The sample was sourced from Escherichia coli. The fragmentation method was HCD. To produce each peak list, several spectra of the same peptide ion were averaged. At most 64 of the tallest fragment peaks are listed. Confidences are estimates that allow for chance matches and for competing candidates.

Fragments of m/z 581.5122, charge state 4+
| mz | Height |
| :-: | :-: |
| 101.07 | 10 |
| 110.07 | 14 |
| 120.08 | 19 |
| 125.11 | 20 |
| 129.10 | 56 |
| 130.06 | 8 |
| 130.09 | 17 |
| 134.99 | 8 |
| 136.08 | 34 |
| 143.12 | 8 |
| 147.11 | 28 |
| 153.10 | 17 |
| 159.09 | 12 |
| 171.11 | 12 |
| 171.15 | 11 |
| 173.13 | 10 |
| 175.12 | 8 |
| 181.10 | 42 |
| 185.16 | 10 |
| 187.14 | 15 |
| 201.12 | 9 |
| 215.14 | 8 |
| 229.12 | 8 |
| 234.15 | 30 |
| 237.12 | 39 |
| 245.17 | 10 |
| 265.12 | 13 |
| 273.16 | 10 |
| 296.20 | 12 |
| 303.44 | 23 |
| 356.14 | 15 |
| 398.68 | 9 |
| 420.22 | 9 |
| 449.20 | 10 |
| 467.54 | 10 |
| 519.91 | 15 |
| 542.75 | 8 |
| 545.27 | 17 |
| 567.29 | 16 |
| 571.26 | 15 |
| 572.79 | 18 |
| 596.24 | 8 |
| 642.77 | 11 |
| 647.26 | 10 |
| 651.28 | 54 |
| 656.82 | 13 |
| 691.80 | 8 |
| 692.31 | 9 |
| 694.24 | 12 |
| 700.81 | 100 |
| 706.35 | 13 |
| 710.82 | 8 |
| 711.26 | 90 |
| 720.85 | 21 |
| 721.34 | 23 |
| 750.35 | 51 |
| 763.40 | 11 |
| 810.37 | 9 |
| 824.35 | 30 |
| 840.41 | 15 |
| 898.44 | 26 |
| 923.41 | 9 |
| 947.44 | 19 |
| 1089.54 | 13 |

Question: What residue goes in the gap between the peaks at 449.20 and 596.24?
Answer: Measured gap 147.04 versus residue mass 147.04: a match to methionine (M) with oxidation.

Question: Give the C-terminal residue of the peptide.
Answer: Residue: lysine (K).

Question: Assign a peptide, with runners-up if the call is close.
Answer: KY(+42.01)DM(+15.99)DLVVC(+57.02)GHHQDFWSK
P(correct): 0.99

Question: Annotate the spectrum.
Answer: 147.11 is y1, 234.15 is y2, 420.22 is y3, 567.29 is y4, 947.44 is y7, 542.75 is y8(2+), 571.26 is y9(2+), 651.28 is y10(2+), 700.81 is y11(2+), 467.54 is y11(3+), 750.35 is y12(2+), 449.20 is b3, 596.24 is b4, 711.26 is b5, 356.14 is b5(2+), 824.35 is b6, 923.41 is b7, 129.10 is y1-18, 130.09 is y1-17, 642.77 is y10-17(2+), 691.80 is y11-18(2+), 647.26 is b5-64, 694.24 is b5-17, 201.12 is int DL-28, 229.12 is int DL, 101.07 is Q immonium, 110.07 is H immonium, 120.08 is F immonium, 136.08 is Y immonium, 159.09 is W immonium, 692.31 is y11-18(2+) 13C

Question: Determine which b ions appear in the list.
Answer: b3, b4, b5, b6 and b7.

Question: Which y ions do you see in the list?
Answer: y1, y2, y3, y4, y7, y8, y9, y10, y11 and y12.

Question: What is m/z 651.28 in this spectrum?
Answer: The ion observed at m/z 651.28 is y10(2+). It represents the last 10 residues (CGHHQDFWSK), charge 2+.

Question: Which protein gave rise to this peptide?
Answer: Universal stress protein A (uspA, P0AED0), residues 101 to 118.